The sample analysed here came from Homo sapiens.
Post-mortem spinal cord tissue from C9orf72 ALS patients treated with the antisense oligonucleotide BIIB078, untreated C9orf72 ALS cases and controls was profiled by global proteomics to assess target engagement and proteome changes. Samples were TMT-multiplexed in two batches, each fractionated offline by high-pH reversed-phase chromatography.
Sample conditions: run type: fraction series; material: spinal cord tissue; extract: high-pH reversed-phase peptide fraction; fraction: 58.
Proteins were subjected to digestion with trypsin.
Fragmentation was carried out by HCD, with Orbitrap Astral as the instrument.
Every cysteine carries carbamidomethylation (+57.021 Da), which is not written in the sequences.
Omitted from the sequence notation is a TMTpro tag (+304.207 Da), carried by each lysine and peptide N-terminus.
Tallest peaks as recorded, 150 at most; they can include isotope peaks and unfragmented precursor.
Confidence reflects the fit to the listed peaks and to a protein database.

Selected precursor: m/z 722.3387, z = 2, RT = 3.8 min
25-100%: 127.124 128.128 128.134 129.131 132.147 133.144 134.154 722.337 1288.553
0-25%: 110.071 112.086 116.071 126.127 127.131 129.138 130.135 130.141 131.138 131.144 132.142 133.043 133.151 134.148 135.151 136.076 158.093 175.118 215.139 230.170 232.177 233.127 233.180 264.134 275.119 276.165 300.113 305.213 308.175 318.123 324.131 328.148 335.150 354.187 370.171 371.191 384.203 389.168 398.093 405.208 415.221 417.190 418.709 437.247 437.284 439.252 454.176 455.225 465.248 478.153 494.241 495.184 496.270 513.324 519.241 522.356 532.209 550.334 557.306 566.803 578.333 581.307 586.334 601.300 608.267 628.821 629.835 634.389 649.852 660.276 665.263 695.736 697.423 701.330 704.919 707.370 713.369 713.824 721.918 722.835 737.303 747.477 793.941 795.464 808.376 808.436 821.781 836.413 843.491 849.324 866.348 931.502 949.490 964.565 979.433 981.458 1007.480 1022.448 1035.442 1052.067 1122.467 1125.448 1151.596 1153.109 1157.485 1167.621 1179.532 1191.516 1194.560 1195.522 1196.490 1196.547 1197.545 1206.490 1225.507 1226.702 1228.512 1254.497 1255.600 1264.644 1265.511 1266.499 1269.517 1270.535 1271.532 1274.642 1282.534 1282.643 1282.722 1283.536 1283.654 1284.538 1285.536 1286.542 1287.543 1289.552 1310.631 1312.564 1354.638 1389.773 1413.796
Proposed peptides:
1. CLEELCCR: very strong, 99%
Molecular formula: C51[13C]7H99N15[15N]2O19S3 | Cleavages seen: 7 of 7 | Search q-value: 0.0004 | Protein match: P2X purinoceptor 7 (P2RX7, Q99572) | Location: 493-500 | Order not shown by the fragments: none
Explained peaks:
imm(R-NH3)	112.09
reporter ion	126.13
reporter ion	127.12
reporter ion	127.13
reporter ion	128.13
reporter ion	128.13
reporter ion	129.13
reporter ion	129.14
reporter ion	130.14
reporter ion	130.14
reporter ion	131.14
reporter ion	131.14
reporter ion	132.14
reporter ion	132.15
imm(C(cam))	133.04
reporter ion	133.14
reporter ion	133.15
reporter ion	134.15
reporter ion	134.15
reporter ion	135.15
y1-NH3	158.09
y1	175.12
whole tag	305.21
y2-NH3	318.12
y2	335.15
a1	437.25
b1	465.25
y3-NH3	478.15
y3	495.18
EELC internal	532.21
a2	550.33
b2	578.33
y4	608.27
b3	707.37
p-NH3^2	713.82
p^2	722.34
p^2 iso1	722.84
y5	737.30
b4	836.41
y6-NH3	849.32
y6	866.35
b5-H2O	931.50
b5	949.49
y7	979.43